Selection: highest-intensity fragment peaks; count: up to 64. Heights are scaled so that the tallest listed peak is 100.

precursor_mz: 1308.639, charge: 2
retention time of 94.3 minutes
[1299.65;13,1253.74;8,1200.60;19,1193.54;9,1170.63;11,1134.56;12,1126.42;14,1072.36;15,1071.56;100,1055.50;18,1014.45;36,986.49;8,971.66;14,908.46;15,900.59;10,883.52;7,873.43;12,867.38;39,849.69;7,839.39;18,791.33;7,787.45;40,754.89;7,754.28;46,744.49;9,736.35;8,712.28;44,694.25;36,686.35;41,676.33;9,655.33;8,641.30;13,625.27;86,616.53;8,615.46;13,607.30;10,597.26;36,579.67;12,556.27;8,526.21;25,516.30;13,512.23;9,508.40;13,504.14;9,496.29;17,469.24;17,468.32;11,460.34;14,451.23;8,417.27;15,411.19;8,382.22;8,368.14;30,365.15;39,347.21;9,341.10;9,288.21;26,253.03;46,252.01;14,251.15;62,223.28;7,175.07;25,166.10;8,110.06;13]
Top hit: LHNMEELFGEVM[+15.9949]VPTEEVVEIR (confidence 99%)
Mods: oxidation on M12 | Calculated mass: 2615.2611 Da | Matched intensity: 55% | Cleavages seen: 17 of 21 | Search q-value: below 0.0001 | Measured neutral mass: 2615.263 Da
Peak labels:
immonium H	110.06
y(1)	175.07
a(2)	223.28
b(2)	251.15
y(2)	288.21
b(3)-H2O	347.21
b(3)	365.15
y(3)	417.27
a(4)	468.32
b(4)	496.29
y(4)	516.30
a(5)	597.26
b(5)-H2O	607.30
y(5)	615.46
b(5)	625.27
b(6)-H2O	736.35
y(6)	744.49
b(6)	754.28
a(7)	839.39
b(7)	867.38
y(7)	873.43
a(8)	986.49
b(8)	1014.45
y(9)	1071.56
y(9) isotope	1072.36
y(10)	1170.63
b(10)	1200.60

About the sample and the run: Conditions of this sample: organism: Salmonella enterica serovar Typhimurium; material: cells; medium: M9CA medium with glucose. The digest was prepared with trypsin. Mass spectrometer: Orbitrap Fusion Lumos. Fragments were measured at unit resolution, so match them within 0.5 m/z.